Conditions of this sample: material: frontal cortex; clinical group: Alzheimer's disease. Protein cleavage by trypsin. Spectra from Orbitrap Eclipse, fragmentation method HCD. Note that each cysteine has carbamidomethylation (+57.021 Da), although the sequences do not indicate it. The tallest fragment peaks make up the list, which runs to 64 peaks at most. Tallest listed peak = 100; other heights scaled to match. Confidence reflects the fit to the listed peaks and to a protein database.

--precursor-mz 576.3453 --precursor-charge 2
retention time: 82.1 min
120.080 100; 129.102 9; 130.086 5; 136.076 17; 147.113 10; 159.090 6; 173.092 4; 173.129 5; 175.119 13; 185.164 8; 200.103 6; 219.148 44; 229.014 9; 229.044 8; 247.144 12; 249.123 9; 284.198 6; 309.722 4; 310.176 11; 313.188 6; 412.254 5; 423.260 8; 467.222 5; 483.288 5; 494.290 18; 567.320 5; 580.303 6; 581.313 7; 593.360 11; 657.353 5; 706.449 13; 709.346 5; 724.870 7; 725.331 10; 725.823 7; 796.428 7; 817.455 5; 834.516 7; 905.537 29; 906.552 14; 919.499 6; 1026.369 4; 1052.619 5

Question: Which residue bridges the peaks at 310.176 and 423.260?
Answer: Peak-to-peak difference 113.084; matches leucine or isoleucine (L/I), residue mass 113.084.

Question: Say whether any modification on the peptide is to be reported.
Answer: No, there is none to report.

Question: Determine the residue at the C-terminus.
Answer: It is lysine (K).

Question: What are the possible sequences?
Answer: VFAQLVAIYK
Conf.: confident

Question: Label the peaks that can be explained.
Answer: imm(F) at 120.080, y1-H2O+ at 129.102, y1-NH3+ at 130.086, imm(Y) at 136.076, y1+ at 147.113, AQ internal at 200.103, a2+ at 219.148, b2+ at 247.144, LVA internal at 284.198, y2+ at 310.176, AQL internal at 313.188, AQLV internal at 412.254, y3+ at 423.260, y4+ at 494.290, y5+ at 593.360, y6+ at 706.449, y7+ at 834.516, y8+ at 905.537, y9+ at 1052.619

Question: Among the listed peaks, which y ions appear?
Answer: y1, y2, y3, y4, y5, y6, y7, y8 and y9.

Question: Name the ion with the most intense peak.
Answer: The identity of the m/z 120.080 peak is imm(F): the immonium ion of phenylalanine.